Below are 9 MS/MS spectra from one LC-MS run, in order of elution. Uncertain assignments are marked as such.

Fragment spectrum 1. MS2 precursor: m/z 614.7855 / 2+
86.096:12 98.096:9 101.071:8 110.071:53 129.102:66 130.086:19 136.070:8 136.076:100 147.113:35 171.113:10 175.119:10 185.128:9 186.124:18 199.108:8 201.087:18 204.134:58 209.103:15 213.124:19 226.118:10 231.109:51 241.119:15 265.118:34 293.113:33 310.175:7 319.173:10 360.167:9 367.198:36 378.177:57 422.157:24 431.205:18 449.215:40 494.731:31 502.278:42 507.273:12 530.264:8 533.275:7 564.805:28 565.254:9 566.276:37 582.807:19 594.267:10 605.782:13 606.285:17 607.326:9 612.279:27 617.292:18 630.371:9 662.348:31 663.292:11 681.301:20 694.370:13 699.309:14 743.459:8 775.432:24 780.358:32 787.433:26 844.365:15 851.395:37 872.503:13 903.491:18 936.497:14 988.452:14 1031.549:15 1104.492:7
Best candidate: (+26)-VDHAYSYYGK
Confidence in the match: leaning
Interpreted peaks:
147.113	y1
204.134	y2
367.198	y3
530.264	y4
617.292	y5
780.358	y6
851.395	y7
988.452	y8
494.731	y8²⁺
241.119	b2
378.177	b3
449.215	b4
612.279	b5
699.309	b6
129.102	y1-H2O
130.086	y1-NH3
186.124	y2-H2O
360.167	b3-H2O
431.205	b4-H2O
594.267	b5-H2O
681.301	b6-H2O
844.365	b7-H2O
98.096	a1
213.124	a2
605.782	prec-H2O²⁺
209.103	HA internal
110.071	immonium H
136.076	immonium Y
606.285	prec-H2O²⁺ M+1

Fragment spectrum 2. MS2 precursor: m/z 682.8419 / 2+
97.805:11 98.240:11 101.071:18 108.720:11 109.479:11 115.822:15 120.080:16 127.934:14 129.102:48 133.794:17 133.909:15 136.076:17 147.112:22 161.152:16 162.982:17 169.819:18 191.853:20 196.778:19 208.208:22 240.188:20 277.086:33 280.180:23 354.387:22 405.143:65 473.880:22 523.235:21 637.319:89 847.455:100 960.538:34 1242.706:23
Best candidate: M(ox)EQLPLPE(me)SYK
Confidence in the match: fairly confident
Precursor error: -0.1 ppm
Interpreted peaks:
147.112	y1
637.319	y5
847.455	y7
960.538	y8
277.086	b2
405.143	b3
129.102	y1-H2O
523.235	y4-NH3
101.071	immonium Q
136.076	immonium Y

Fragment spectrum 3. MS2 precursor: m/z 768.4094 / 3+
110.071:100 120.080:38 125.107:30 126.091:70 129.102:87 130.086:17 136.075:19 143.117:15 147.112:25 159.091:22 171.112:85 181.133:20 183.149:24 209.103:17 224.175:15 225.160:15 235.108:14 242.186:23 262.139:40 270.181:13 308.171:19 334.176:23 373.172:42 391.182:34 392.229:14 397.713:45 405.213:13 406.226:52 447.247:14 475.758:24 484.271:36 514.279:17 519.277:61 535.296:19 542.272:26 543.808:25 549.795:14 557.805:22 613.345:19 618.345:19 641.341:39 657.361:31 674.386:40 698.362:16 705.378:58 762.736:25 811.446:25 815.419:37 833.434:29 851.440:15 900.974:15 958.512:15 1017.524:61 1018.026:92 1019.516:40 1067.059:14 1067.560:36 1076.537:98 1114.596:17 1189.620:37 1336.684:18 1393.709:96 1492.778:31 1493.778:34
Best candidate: (ac)-KVSFVAHVGFLGWQSVKEDK
Confidence in the match: fairly confident
Precursor error: -2.0 ppm
Interpreted peaks:
147.112	y1
262.139	y2
391.182	y3
519.277	y4
618.345	y5
705.378	y6
833.434	y7
1019.516	y8
1076.537	y9
1189.620	y10
1336.684	y11
1393.709	y12
1492.778	y13
815.419	y14²⁺
1017.524	y18²⁺
1067.059	y19²⁺
171.112	b1
270.181	b2
674.386	b6
811.446	b7
406.226	b7²⁺
484.271	b9²⁺
1114.596	b10
557.805	b10²⁺
129.102	y1-H2O
130.086	y1-NH3
373.172	y3-H2O
657.361	b6-NH3
397.713	b7-NH3²⁺
447.247	b8-NH3²⁺
475.758	b9-NH3²⁺
143.117	a1
242.186	a2
762.736	prec-NH3³⁺
209.103	AH internal
235.108	SF internal
308.171	VAH internal
334.176	VSF internal
405.213	SFVA internal
110.071	immonium H
120.080	immonium F
159.091	immonium W
1018.026	y18²⁺ M+1
1067.560	y19²⁺ M+1
1493.778	y13 M+1

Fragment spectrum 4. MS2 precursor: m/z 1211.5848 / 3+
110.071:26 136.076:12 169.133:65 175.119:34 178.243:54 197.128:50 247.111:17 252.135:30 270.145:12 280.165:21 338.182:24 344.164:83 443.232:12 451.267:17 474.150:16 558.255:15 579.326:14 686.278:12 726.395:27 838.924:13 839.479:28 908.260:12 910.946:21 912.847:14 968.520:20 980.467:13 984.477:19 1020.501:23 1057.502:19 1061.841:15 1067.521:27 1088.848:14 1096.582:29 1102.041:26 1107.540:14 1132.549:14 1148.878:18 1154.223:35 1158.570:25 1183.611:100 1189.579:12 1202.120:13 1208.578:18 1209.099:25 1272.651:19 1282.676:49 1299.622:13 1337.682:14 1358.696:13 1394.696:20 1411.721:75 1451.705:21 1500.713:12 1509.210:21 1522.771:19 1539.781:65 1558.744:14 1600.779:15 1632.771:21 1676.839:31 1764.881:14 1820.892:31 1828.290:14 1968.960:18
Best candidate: ATPVM(ox)VDDNEKTLYAFGSHQEVSQELFQLYR selected as M+1
Confidence in the match: confident
Interpreted peaks:
175.119	y1
338.182	y2
451.267	y3
579.326	y4
726.395	y5
839.479	y6
968.520	y7
1096.582	y8
1183.611	y9
1282.676	y10
1411.721	y11
1539.781	y12
1676.839	y13
838.924	y13²⁺
1820.892	y15
910.946	y15²⁺
984.477	y16²⁺
1272.651	y21²⁺
1451.705	y24²⁺
1509.210	y25²⁺
1558.744	y26²⁺
270.145	b3
1394.696	y11-NH3
1500.713	y25-NH3²⁺
252.135	b3-H2O
1600.779	b15-CH4SO
169.133	PV-CO internal
197.128	PV internal
247.111	VM(ox) internal
344.164	PVM(ox) internal
443.232	PVM(ox)V internal
474.150	DDNE internal
110.071	immonium H
136.076	immonium Y

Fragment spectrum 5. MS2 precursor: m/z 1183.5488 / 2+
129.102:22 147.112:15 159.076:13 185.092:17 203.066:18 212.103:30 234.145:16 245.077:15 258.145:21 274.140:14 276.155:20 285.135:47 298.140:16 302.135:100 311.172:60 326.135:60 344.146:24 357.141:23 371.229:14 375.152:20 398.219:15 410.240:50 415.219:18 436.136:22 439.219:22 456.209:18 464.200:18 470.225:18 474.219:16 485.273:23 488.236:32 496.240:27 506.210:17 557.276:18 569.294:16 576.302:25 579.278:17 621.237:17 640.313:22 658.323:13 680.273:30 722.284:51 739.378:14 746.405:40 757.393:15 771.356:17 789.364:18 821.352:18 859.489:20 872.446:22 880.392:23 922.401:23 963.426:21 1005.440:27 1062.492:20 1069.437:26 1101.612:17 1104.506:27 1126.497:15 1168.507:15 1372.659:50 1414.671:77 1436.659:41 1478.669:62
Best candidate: none found

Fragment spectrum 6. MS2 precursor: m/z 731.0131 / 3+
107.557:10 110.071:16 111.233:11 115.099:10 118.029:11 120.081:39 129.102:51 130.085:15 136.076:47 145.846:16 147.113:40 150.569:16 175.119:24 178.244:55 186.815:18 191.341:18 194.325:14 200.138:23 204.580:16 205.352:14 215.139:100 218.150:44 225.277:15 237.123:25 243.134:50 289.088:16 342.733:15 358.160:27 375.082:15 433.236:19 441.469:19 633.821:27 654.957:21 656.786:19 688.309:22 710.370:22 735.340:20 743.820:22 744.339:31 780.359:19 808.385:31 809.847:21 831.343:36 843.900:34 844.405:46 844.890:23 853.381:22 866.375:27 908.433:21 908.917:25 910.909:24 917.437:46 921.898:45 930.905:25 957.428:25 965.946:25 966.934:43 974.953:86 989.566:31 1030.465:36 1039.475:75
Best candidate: IEDFAFSDVQNLENVTIAK, carrying a calcium ion in place of two protons (+37.947 Da) at an undetermined site
Confidence in the match: tentative
Interpreted peaks:
147.113	y1
218.150	y2
633.821	y11²⁺
808.385	y14²⁺
843.900	y15²⁺
917.437	y16²⁺
974.953	y17²⁺
1039.475	y18²⁺
243.134	b2
358.160	b3
129.102	y1-H2O
130.085	y1-NH3
200.138	y2-H2O
908.433	y8-NH3
908.917	y16-NH3²⁺
965.946	y17-H2O²⁺
1030.465	y18-H2O²⁺
215.139	a2
120.081	immonium F
844.405	y15²⁺ M+1

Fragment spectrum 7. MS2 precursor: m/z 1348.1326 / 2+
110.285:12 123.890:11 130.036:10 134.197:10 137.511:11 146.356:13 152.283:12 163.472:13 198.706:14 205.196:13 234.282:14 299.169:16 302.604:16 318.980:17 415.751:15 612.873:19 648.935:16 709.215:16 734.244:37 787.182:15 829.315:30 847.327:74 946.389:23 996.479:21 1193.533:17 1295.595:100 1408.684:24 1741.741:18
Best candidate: (ac)-C(cam)SESNNIVEVIIPSDKDLC(cam)GFEK
Confidence in the match: tentative
Interpreted peaks:
996.479	y8
1295.595	y11
1408.684	y12
734.244	b6
847.327	b7
946.389	b8
829.315	b7-H2O

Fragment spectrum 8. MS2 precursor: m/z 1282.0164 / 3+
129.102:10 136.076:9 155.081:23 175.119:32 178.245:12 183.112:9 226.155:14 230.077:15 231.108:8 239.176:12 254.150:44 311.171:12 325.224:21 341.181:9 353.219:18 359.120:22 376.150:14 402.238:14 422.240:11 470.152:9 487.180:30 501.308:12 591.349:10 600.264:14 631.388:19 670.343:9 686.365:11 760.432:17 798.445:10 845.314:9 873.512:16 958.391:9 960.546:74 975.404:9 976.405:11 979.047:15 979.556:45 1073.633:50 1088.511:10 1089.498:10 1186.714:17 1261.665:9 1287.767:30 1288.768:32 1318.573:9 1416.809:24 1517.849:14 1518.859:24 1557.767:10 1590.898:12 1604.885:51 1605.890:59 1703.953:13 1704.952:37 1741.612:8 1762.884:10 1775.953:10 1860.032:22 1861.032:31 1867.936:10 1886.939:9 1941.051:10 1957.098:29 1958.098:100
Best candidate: DNEQLM(ox)DLLNNKIQSIPGVVSTETLISLEQSIKR selected as M+2
Confidence in the match: confident
Protein: Transcriptional regulator (CLI71_04040, A0A2A6EH43)
Interpreted peaks:
175.119	y1
631.388	y5
760.432	y6
873.512	y7
960.546	y8
1073.633	y9
1186.714	y10
1287.767	y11
1416.809	y12
1517.849	y13
1604.885	y14
1703.953	y15
1860.032	y17
1957.098	y18
979.047	y18²⁺
230.077	b2
359.120	b3
487.180	b4
600.264	b5
975.404	b8
1557.767	b13
470.152	b4-NH3
958.391	b8-NH3
1867.936	b16-H2O
155.081	PG internal
254.150	PGV internal
353.219	PGVV internal
976.405	b8 M+1
979.556	y18²⁺ M+1
1288.768	y11 M+1
1518.859	y13 M+1
1605.890	y14 M+1
1704.952	y15 M+1
1861.032	y17 M+1
1958.098	y18 M+1

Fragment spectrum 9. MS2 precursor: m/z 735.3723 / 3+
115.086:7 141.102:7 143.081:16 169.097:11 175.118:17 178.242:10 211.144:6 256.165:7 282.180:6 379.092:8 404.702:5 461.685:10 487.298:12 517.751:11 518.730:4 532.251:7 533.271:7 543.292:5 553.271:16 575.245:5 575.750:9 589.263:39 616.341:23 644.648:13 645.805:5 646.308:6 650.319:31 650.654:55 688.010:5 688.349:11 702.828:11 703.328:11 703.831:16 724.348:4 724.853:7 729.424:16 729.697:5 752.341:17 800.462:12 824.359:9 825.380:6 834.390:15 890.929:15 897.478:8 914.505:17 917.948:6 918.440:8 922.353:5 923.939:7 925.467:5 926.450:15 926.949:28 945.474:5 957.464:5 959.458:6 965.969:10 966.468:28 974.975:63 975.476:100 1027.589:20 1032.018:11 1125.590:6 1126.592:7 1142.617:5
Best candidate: AALPAIFNPEDLNALEQALR with a calcium ion in place of two protons (+37.947 Da); the site is not settled
Confidence in the match: fairly confident
Interpreted peaks:
175.118	y1
487.298	y4
616.341	y5
729.424	y6
800.462	y7
914.505	y8
1027.589	y9
1142.617	y10
703.831	y12²⁺
834.390	y14²⁺
890.929	y15²⁺
926.450	y16²⁺
974.975	y17²⁺
650.319	y17³⁺
688.010	y18³⁺
143.081	b2
256.165	b3
897.478	y8-NH3
1125.590	y10-NH3
752.341	y13-NH3²⁺
825.380	y14-H2O²⁺
965.969	y17-H2O²⁺
966.468	y17-NH3²⁺
115.086	a2
729.697	prec-NH3³⁺
141.102	PA-CO internal
169.097	PA internal
211.144	LP internal
282.180	ALP internal
379.092	NPE(ca) internal
543.292	PAIFN internal
650.654	y17³⁺ M+1
688.349	y18³⁺ M+1
926.949	y16²⁺ M+1
975.476	y17²⁺ M+1
1126.592	y10-NH3 M+1

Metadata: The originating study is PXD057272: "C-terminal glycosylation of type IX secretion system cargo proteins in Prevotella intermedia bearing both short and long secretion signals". The material is from Prevotella intermedia ATCC 25611 = DSM 20706. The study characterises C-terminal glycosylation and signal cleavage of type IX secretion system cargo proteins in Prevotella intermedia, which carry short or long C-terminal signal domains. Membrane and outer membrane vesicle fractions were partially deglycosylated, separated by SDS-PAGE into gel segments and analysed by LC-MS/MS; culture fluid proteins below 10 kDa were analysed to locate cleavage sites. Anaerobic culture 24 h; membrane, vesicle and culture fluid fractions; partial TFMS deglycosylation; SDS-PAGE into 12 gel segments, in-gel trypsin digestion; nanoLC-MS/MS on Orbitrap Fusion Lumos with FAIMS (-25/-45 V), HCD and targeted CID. Experimental condition: strain: ATCC 25611; medium: brain-heart infusion and tryptic soy broth with hemin, vitamin K and cysteine; time: 24 h growth. enzyme=trypsin. Recorded on Orbitrap Fusion Lumos.